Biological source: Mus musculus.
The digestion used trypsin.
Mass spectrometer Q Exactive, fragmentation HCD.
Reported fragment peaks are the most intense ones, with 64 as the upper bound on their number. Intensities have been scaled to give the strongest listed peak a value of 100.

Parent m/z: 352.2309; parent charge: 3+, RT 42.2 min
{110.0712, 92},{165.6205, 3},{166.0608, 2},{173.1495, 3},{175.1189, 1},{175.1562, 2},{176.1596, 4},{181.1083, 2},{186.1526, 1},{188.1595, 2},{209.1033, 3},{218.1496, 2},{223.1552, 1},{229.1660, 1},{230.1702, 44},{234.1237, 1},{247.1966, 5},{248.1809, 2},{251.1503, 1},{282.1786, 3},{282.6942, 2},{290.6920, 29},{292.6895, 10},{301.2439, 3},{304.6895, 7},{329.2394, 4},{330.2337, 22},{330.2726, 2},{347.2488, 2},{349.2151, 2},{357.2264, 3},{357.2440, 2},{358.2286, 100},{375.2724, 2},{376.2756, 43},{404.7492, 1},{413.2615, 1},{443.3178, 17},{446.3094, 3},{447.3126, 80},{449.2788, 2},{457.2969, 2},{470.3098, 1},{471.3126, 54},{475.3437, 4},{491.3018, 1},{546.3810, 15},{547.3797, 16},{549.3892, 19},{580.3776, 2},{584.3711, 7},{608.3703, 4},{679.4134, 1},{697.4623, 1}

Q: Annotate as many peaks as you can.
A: y1 +R (175.1189), y4 +RPR (584.3711), y4++ (292.6895), y5 +L (697.4623), b2 +[TMT6plex]-AG (358.2286), b3 +L (471.3126), a2 (330.2337), a3 (443.3178), whole tag (230.1702)

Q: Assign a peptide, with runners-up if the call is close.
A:
1. [TMT6plex]-AGLRPRR - 90%

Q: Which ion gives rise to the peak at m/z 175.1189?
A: m/z 175.1189 corresponds to y1, i.e. the last residue (R), charge 1+.

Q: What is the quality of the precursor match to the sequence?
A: The calculated m/z equals 352.2314; accordingly, the error equals -1.3 ppm.

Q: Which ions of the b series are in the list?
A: b2 and b3.